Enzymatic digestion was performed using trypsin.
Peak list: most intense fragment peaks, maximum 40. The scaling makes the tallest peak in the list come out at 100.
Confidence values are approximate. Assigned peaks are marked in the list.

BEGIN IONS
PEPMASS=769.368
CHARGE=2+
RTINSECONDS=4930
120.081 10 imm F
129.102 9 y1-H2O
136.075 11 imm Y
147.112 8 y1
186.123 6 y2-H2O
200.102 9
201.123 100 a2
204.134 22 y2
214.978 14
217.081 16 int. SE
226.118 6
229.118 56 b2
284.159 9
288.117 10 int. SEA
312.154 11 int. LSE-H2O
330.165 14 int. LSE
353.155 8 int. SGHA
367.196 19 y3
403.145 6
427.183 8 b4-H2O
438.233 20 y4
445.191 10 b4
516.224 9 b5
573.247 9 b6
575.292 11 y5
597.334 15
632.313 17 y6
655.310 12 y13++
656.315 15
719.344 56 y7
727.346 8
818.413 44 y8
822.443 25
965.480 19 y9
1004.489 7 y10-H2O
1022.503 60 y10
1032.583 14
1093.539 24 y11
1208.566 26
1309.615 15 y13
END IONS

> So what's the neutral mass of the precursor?
Multiplying (m/z − 1.00728) by 2 gives a neutral mass of 1536.721 Da.

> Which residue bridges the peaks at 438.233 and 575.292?
The interval measures 137.059 and matches histidine (H), residue mass 137.059.

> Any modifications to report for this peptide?
No modifications to list.

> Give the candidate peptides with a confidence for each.
DLSEAGFVSGHAYGK
Est. probability: 0.99

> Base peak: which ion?
Ion a2 is the peak at m/z 201.123: the first 2 residues (DL), charge 1+, minus CO.